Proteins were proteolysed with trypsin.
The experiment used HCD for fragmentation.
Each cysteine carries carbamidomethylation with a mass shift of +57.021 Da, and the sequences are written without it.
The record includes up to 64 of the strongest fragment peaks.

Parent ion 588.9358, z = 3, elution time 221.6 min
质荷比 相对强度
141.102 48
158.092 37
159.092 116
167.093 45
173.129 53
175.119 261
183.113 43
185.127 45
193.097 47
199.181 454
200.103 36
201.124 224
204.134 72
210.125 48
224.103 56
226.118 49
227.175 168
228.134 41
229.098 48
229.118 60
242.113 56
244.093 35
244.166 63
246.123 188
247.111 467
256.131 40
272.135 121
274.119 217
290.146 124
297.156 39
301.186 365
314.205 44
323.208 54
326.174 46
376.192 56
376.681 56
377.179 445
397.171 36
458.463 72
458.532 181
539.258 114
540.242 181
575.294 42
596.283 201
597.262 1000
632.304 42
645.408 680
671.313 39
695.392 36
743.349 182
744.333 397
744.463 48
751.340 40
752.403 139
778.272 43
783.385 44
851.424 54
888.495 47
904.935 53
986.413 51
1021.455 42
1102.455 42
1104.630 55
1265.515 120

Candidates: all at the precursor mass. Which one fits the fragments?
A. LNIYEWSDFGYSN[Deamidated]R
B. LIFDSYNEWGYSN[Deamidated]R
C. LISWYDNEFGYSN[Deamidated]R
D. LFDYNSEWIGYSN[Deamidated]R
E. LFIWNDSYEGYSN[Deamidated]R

Answer: C
b and y ions with a match: 8 for A, 6 for B, 11 for C, 7 for D and 5 for E.

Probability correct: 99%
Fragment ions: y1-NH3 158.092, imm W 159.092, int. IS-CO 173.129, y1 175.119, int. IS-H2O 183.113, a2 199.181, int. IS 201.124, b2 227.175, int. NE 244.093, int. SW-CO 246.123, y2-H2O 272.135, int. SW 274.119, y2 290.146, b3 314.205, y3 377.179, y4 540.242, y5 597.262, y6 744.333, b8 1021.455, y9 1102.455, y10 1265.515